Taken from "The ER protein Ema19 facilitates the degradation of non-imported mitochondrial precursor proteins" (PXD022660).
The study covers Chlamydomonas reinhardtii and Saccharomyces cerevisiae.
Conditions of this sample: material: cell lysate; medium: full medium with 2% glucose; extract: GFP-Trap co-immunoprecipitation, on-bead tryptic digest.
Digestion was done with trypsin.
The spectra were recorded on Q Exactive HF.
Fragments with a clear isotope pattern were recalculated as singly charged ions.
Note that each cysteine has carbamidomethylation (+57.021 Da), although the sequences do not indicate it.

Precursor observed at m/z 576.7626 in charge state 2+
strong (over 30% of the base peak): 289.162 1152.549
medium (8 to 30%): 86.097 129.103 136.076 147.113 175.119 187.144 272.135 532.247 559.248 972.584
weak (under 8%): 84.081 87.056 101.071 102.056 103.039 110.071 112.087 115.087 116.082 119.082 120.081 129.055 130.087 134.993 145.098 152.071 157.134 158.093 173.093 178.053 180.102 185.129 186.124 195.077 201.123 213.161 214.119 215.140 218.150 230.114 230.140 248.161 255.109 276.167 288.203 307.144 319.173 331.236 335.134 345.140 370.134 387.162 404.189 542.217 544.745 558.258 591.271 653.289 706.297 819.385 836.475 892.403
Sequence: LM[Oxidation]DSVESNGGK, probability 90%
PTMs: oxidation on M2
Theoretical neutral mass: 1151.5129 Da
Precursor error: -1.9 ppm
Share of listed intensity explained: 14%
Protein match: Protein DOM34 (DOM34, P33309)
Protein positions: 338-348
Protein's organism: Saccharomyces cerevisiae
Observed mass: 1151.511 Da
Residues whose order the peaks leave open: L1-M2, D3-V5, E6-G10
Fragment ions: {"K-NH3 immonium": 84.081, "L/I immonium": 86.097, "N immonium": 87.056, "E immonium": 102.056, "y1-H2O": 129.103, "y1-NH3": 130.087, "y1": 147.113, "y2-H2O": 186.124, "y6": 591.271, "y9": 892.403}